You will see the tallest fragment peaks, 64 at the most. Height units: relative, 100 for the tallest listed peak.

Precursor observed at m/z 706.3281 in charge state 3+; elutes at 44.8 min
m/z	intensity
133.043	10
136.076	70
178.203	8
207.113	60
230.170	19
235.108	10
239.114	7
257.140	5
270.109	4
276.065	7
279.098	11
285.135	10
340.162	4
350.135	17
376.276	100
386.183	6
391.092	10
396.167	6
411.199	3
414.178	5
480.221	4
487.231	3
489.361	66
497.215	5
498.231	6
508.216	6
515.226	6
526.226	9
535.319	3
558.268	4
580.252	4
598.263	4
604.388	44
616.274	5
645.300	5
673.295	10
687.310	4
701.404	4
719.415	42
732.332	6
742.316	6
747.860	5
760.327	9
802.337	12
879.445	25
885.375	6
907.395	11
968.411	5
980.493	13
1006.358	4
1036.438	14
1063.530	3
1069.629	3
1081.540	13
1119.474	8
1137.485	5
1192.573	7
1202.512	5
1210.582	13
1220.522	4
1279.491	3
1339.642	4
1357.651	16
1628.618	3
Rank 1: AYDATTHFETTC[+57.0215]DDIK[+229.1629] 99%
Mods: carbamidomethylation on C12 and a TMT 6/10/11-plex tag on K16 | Molecular formula: C88[13C]4H138N21[15N]O33S | Theoretical neutral mass: 2115.9622 Da | Precursor error: +0.1 ppm | Backbone bonds with an ion: 12 of 15 | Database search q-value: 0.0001 | Source protein: Rab GDP dissociation inhibitor beta (Gdi2, Q61598) | Organism: Mus musculus
Peak labels: imm C(cam) 133.043; imm Y 136.076; a2 207.113; cleaved tag 230.170; b2 235.108; internal TH 239.114; internal HF-CO 257.140; internal C[+57.0215]D 276.065; internal YD 279.098; internal HF 285.135; internal TTH 340.162; b3 350.135; y1 376.276; internal THF 386.183; internal C[+57.0215]DD 391.092; internal HFE-H2O 396.167; internal ATTH 411.199; internal HFE 414.178; internal TTHF 487.231; y2 489.361; internal THFE 515.226; y3 604.388; y4-H2O 701.404; y4 719.415; a7 732.332; b7-H2O 742.316; y10^2 747.860; b7 760.327; y5 879.445; b8 907.395; y6 980.493; b9 1036.438; y7-H2O 1063.530; y7 1081.540; b10-H2O 1119.474; b10 1137.485; y8-H2O 1192.573; y8 1210.582; b11-H2O 1220.522; y9-H2O 1339.642; y9 1357.651; b14 1628.618

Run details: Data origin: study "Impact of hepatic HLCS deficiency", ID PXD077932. Taxonomy: Mus musculus. Sample details: run type: fraction series; material: liver; genotype: Hlcs floxed; time: 24 h fasted; tmt mix: eGFP-injected control and iCre-injected Hlcs liver knockout; fraction: 6. Protease used: trypsin. The mass spectrometer used was Orbitrap Fusion Lumos, with HCD as the fragmentation method.